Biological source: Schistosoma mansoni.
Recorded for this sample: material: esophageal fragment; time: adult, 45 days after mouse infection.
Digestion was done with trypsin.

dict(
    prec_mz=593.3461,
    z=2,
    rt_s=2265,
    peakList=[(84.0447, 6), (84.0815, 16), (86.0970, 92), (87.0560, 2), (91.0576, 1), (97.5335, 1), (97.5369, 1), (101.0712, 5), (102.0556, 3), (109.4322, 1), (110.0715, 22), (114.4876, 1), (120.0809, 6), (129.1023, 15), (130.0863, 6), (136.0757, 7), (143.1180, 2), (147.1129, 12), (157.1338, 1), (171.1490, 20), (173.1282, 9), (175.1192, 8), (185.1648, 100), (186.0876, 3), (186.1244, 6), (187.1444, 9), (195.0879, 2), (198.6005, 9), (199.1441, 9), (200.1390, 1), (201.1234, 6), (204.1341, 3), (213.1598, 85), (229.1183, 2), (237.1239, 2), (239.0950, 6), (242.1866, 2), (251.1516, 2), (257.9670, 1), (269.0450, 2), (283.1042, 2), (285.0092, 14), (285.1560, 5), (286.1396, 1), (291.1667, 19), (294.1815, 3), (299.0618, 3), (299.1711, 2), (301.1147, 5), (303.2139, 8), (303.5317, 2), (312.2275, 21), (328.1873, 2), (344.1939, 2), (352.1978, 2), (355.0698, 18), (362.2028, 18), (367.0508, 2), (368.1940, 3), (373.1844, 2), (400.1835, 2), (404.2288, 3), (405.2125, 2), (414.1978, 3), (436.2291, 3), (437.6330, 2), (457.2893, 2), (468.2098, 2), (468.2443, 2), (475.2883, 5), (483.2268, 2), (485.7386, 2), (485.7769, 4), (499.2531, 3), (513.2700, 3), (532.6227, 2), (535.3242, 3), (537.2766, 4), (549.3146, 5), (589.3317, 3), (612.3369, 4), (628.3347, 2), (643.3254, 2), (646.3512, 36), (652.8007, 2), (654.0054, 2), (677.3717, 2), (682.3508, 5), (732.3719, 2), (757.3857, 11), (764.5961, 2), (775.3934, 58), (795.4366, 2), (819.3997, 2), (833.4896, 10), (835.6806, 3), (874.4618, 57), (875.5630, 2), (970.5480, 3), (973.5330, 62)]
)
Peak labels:
147.1129 → y1
204.1341 → y2
291.1667 → y3
362.2028 → y4
475.2883 → y5
589.3317 → y6
646.3512 → y7
775.3934 → y8
874.4618 → y9
973.5330 → y10
213.1598 → b2
312.2275 → b3
129.1023 → y1-H2O
130.0863 → y1-NH3
186.1244 → y2-H2O
344.1939 → y4-H2O
628.3347 → y7-H2O
757.3857 → y8-H2O
185.1648 → a2
171.1490 → internal-VV-CO
199.1441 → internal-VV
201.1234 → internal-VE-CO
229.1183 → internal-VE
283.1042 → internal-EGN-H2O
285.1560 → internal-GNI
286.1396 → internal-VEG
299.1711 → internal-NIA
301.1147 → internal-EGN
328.1873 → internal-VVE
400.1835 → internal-VEGN
414.1978 → internal-EGNI
84.0447 → E-H2O immonium
84.0815 → K-NH3 immonium
86.0970 → L/I immonium
87.0560 → N immonium
102.0556 → E immonium
Possible identities:
- VIVVEGNIASGK 0.99
Mods: none
Molecular formula: C52H92N14O17
Calculated mass: 1184.6765 Da
Mass error: +1.0 ppm
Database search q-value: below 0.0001
Order not shown by the fragments: V1-I2
Looks chimeric with: TIHGQIIQFK/2 at m/z 592.84, with y2 294.1815, b3 352.1978, y4 535.3242, b5 537.2766, y7 833.4896, y8 970.5480